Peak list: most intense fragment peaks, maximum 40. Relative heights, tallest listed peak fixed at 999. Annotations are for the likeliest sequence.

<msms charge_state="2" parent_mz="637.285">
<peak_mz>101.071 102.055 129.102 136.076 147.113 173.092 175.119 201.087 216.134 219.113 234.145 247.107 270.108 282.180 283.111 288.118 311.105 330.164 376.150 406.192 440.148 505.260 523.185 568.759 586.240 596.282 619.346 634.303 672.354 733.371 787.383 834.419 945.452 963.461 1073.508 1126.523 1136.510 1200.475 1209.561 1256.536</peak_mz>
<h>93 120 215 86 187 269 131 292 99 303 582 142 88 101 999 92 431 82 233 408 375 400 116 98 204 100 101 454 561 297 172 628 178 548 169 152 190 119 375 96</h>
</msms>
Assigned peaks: 147.113 [y1 +K], 234.145 [y2 +S], 406.192 [y4 +GD], 505.260 [y5 +V], 634.303 [y6 +E], 733.371 [y7 +V], 834.419 [y8 +T], 963.461 [y9 +E], 1126.523 [y10 +Y], 311.105 [b2 +M(ox)Y], 440.148 [b3 +E], 129.102 [y1-H2O], 216.134 [y2-H2O], 945.452 [y9-H2O], 247.107 [b2-CH4SO], 376.150 [b3-CH4SO], 523.185 [b4-H2O], 283.111 [a2], 330.164 [internal ETV], 102.055 [imm E], 136.076 [imm Y]
Candidate: M(ox)YETVEVGDSK
Confidence: 99%
Other possibilities: none found
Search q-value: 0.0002 | Protein match: A-type ATP synthase subunit A (atpA, A0A060HN08) | Location: 25-35 | Taxon: Nitrososphaera viennensis | Residues whose order the peaks leave open: G8-D9

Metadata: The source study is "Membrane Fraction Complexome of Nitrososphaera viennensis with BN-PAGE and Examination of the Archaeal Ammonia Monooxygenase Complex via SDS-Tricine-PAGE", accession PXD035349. organism=Nitrososphaera viennensis EN76. Experimental condition: strain: EN76; material: membrane fraction; medium: freshwater medium with ammonium chloride and pyruvate; setting: continuous bioreactor culture; extract: n-dodecyl-beta-D-maltoside solubilised membrane proteins, gel bands. Protein cleavage by trypsin. Measurements were performed with Q Exactive HF as the instrument. The peak lists were processed by MaxQuant, which moves fragments of known charge to their 1+ m/z.